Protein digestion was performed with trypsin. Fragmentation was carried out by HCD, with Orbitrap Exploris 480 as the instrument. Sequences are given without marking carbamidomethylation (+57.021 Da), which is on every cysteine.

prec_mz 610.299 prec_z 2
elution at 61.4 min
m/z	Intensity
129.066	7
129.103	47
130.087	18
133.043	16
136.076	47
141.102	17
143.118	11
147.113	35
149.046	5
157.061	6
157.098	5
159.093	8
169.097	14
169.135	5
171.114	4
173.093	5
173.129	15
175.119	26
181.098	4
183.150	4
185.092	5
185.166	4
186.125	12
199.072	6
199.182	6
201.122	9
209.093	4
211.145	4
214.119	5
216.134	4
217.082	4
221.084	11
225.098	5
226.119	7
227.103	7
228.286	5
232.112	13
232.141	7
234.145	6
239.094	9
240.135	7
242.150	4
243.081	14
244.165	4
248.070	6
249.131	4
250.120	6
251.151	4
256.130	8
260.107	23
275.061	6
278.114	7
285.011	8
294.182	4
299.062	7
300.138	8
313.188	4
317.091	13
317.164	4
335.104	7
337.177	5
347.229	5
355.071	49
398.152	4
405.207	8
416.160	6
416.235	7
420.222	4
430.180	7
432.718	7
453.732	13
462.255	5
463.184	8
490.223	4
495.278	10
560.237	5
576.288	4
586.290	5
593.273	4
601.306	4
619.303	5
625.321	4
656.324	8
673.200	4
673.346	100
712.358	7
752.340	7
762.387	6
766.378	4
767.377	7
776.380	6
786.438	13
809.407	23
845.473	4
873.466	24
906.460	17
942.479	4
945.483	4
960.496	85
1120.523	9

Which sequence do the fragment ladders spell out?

Precursor m/z 610.299 at 2+ works out to 1218.583 Da neutral mass.

The y ladder begins at 19.018 (water plus a proton) and is read from the C-terminus:
y1 175.119: +156.101 = R
y? 576.288: +401.169 = an unassigned stretch
y? 673.346: +97.058 = P
y? 786.438: +113.092 = L/I
y? 873.466: +87.028 = S
y? 960.496: +87.030 = S
y? 1120.523: +160.027 = C(+57.02)
Final y -> MH+: 99.07 = V

Together the steps give VCSSLP(401.169 Da)R, with each open stretch written as its mass. L is written for L/I.

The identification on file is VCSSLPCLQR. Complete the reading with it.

Gap 401.169 -> C[Carbamidomethyl]LQ (401.173)
Peptide mass: 1218.585 Da (calculated).

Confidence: confident, 99%
Explained peaks: 673.346 y5 | 960.496 y8 | 175.119 y1 | 873.466 y7 | 260.107 b2 | 133.043 immonium C(cam) | 317.091 internal CSS-H2O | 786.438 y6 | 232.112 a2 | 1120.523 y9 | 656.324 y5-NH3 | 335.104 internal CSS | 416.160 b4-H2O | 337.177 y5^2 | 576.288 y4 | 942.479 y8-H2O